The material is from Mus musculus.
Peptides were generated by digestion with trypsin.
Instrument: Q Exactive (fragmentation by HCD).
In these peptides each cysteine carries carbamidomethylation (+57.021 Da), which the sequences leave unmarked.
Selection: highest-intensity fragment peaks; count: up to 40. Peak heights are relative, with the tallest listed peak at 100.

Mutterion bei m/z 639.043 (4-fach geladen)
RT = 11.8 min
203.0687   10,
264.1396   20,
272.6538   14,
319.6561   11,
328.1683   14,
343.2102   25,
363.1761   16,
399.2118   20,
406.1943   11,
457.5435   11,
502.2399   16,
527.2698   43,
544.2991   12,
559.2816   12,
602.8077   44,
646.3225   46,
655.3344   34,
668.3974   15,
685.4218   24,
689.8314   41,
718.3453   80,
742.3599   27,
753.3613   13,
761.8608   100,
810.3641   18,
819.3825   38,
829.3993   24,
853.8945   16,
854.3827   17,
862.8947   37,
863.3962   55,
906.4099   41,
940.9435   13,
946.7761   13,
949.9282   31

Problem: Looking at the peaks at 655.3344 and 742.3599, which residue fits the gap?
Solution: Subtraction gives 87.0255, which matches the residue mass of serine (S) (87.0320).

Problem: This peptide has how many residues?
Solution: Residue count: 23.

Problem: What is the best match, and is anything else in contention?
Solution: RQNQQSSSDSGSSSTSEDERPKR, 0.99

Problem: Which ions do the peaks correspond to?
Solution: 203.0687: int SD; 264.1396: b4^2+; 319.6561: b5-17^2+; 328.1683: b5^2+; 343.2102: y5^2+; 363.1761: b6-17^2+; 399.2118: b3; 406.1943: b7-18^2+; 527.2698: b4; 559.2816: y9^2+; 602.8077: y10^2+; 646.3225: y11^2+; 655.3344: b5; 668.3974: y5-17; 685.4218: y5; 689.8314: y12^2+; 718.3453: y13^2+; 742.3599: b6; 753.3613: y14-17^2+; 761.8608: y14^2+; 810.3641: y15-18^2+; 819.3825: y15^2+; 829.3993: b7; 853.8945: y16-18^2+; 854.3827: y16-17^2+; 862.8947: y16^2+; 863.3962: y16^2+ isotope; 906.4099: y17^2+; 949.9282: y18^2+

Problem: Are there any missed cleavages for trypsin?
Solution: Missed after R1 and K22; count 2.